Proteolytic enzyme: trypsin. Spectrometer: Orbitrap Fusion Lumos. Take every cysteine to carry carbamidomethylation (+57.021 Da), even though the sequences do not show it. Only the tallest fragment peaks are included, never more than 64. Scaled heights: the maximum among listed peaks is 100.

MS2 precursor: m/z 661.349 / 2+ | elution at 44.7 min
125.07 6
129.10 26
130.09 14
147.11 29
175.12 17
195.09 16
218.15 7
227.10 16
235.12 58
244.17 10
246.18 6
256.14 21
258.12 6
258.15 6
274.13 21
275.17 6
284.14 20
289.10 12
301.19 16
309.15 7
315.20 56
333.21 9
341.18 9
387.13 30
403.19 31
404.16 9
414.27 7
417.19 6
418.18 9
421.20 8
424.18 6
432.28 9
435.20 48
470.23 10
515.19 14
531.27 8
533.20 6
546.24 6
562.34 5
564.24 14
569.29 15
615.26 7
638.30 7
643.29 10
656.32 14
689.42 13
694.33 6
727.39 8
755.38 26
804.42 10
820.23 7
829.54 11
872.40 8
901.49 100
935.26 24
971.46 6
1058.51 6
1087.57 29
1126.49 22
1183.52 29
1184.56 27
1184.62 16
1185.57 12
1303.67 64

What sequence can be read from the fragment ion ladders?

The precursor appears at m/z 661.349 with charge 2+; its neutral mass is 1320.683 Da.

y series, C-terminal residue first, counted from water plus a proton (19.018):
y1 147.11: +128.09 = K
y2 246.18: +99.07 = V
y3 333.21: +87.03 = S
y4 432.28: +99.07 = V
y6 689.42: +257.14 = tentatively E + K, or R + T, order unknown
y8 901.49: +212.07 = tentatively D + P, order unknown
y9 1087.57: +186.08 = W
y10 1184.62: +97.05 = P
The whole peptide (MH+) lies 137.07 above the last y ion, matching H

b ions in order from the N-terminus, measured from a proton (1.007):
b2 235.12: +234.11 = tentatively A + Y, or F + S, or H + P, order unknown
b3 421.20: +186.08 = W

The steps fix HPW<212.07><257.14>VSVK, where a mass stands for residues that they leave open.

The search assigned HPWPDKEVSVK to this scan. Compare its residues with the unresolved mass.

212.07 Da is PD, whose residues add up to 212.080.
257.14 Da is KE, whose residues add up to 257.138.
Calculated mass 1320.683 Da; observed 1320.683 Da.

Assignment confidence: 0.99
Ions assigned: y_1-H2O 129.10, y_1-NH3 130.09, y_1 147.11, b_2 235.12, y_2 246.18, y_3-H2O 315.20, y_3 333.21, internal PDK 341.18, b_3-H2O 403.19, y_4-H2O 414.27, b_3 421.20, y_4 432.28, internal PDKE 470.23, internal PDKEV 569.29, b_5-H2O 615.26, internal PDKEVS 656.32, y_6 689.42, b_7-H2O 872.40, y_8 901.49, b_8-H2O 971.46, b_9-H2O 1058.51, y_9 1087.57, y_10 1184.62